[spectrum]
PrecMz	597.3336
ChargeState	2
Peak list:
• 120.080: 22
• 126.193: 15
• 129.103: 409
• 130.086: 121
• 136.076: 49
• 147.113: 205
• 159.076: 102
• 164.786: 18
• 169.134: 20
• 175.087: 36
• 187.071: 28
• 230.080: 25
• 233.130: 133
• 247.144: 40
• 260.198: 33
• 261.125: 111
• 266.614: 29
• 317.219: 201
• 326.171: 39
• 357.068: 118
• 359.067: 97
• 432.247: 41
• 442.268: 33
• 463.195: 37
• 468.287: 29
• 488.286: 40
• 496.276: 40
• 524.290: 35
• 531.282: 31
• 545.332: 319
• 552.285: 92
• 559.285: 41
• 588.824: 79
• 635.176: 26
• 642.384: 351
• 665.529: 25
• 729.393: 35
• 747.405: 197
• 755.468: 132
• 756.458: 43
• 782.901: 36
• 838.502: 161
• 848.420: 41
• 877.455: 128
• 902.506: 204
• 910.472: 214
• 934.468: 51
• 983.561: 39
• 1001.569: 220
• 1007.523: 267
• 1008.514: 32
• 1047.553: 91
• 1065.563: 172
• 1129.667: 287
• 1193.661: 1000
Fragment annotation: 147.113 [y(1)] | 260.198 [y(2)] | 317.219 [y(3)] | 432.247 [y(4)] | 545.332 [y(5)] | 642.384 [y(6)] | 755.468 [y(7)] | 902.506 [y(8)] | 1065.563 [y(9)] | 552.285 [b(4)] | 877.455 [b(7)] | 934.468 [b(8)] | 1047.553 [b(9)] | 524.290 [b(9) 2+] | 129.103 [y(1)-H2O] | 130.086 [y(1)-NH3] | 838.502 [y(8)-CH4SO] | 1001.569 [y(9)-CH4SO] | 488.286 [b(4)-CH4SO] | 983.561 [b(9)-CH4SO] | 588.824 [precursor-NH3 2+] | 1193.661 [precursor] | 326.171 [int. PLD] | 496.276 [int. PLDGL] | 136.076 [Y immonium]
Call: KYM(ox)LPLDGLK
Match confidence: firm, 99%
Molecular formula: C55H92N12O15S
Theoretical neutral mass: 1192.6526 Da
Mass error: +0.1 ppm
Intensity explained: 66%
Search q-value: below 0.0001
Measured neutral mass: 1192.653 Da
Stretches of unproven order: none

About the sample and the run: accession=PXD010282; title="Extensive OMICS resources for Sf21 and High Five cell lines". Species in the dataset: Spodoptera frugiperda and Trichoplusia ni. Conditions of this sample: strain: High Five; material: cells; extract: tryptic peptides, high pH reversed-phase prefractionated; method: MaxQuant Andromeda peak list, HCD FTMS. Protease for the digest: trypsin. Multiply charged fragments may be listed at their singly charged m/z, since the data were charge-deconvoluted.